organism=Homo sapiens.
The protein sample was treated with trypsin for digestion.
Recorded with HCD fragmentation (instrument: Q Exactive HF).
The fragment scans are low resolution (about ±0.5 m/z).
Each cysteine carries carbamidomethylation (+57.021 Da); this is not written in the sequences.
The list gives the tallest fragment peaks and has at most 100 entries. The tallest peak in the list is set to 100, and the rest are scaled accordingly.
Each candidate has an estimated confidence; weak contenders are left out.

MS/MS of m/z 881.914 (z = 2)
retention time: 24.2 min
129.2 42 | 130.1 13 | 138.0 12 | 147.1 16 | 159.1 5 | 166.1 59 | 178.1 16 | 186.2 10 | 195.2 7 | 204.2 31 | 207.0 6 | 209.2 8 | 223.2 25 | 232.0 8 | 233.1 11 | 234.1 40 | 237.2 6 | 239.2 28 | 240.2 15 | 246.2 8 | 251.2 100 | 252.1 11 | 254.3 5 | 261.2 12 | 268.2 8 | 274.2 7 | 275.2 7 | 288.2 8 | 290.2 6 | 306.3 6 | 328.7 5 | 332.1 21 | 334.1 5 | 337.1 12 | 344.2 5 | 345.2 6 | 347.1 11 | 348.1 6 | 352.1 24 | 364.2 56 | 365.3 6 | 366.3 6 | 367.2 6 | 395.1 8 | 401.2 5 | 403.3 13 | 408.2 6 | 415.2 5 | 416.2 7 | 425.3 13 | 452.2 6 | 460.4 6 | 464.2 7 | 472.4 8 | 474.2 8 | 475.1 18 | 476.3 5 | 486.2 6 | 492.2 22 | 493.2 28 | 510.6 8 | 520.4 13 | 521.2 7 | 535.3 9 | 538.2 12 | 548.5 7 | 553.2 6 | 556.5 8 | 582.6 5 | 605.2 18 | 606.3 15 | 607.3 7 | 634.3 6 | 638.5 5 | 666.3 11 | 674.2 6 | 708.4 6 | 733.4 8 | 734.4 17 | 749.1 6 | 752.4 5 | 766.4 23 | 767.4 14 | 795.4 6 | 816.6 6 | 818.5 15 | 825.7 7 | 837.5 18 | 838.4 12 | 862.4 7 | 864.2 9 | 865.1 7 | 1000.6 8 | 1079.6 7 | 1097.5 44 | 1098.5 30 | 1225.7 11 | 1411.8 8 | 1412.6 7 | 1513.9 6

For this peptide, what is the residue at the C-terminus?
Residue: lysine (K).

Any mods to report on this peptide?
No modification to report.

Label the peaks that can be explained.
147.1 -> y1 +K, 204.2 -> y2 +G, 364.2 -> y3 +C, 493.2 -> y4 +E, 606.3 -> y5 +L, 766.4 -> y6 +C, 837.5 -> y7 +A, 1000.6 -> y8 +Y, 1097.5 -> y9 +P, 1225.7 -> y10 +K, 1411.8 -> y12 +GE, 251.2 -> b2 +IH, 352.1 -> b3 +T, 538.2 -> b5 +GE, 666.3 -> b6 +K, 129.2 -> y1-H2O, 186.2 -> y2-H2O, 347.1 -> y3-NH3, 475.1 -> y4-H2O, 1079.6 -> y9-H2O, 233.1 -> b2-H2O, 520.4 -> b5-H2O, 223.2 -> a2, 638.5 -> a6, 365.3 -> y3 13C, 607.3 -> y5 13C, 767.4 -> y6 13C, 838.4 -> y7 13C, 1098.5 -> y9 13C

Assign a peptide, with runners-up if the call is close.
IHTGEKPYACLECGK, 99%

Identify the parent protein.
Zinc finger protein 787 (ZNF787, Q6DD87), residues 115 to 129.

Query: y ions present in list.
y1, y2, y3, y4, y5, y6, y7, y8, y9, y10 and y12.